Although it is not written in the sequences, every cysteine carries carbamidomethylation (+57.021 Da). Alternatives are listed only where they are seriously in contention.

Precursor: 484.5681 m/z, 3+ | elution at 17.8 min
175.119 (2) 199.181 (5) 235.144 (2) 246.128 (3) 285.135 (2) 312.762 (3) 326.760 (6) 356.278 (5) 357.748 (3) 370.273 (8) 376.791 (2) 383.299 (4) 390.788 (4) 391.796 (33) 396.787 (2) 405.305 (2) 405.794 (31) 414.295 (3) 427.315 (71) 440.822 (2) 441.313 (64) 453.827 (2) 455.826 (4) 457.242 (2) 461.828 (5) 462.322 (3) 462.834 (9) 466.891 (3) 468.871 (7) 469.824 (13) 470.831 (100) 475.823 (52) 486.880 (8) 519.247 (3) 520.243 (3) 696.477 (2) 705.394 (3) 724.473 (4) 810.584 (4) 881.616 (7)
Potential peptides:
1. HFPHWINPEM[Oxidation]K	90%
Mods: oxidation on M10
Theoretical neutral mass: 1450.6816 Da
Bonds covered: 3 of 10
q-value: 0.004
Precursor neutral mass: 1450.682 Da
Order not shown by the fragments: H1-F2, P3-H4, W5-N7, P8-K11
Assignments: 520.243 y4 | 285.135 b2 | 519.247 b4

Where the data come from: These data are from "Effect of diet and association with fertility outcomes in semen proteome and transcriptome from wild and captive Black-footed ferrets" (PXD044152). Origin (species): Mustela nigripes. Recorded for this sample: material: semen (pooled by diet group); method: C18 nanoLC 60 min, Orbitrap Exploris 480, data-dependent acquisition. The protein sample was treated with trypsin for digestion.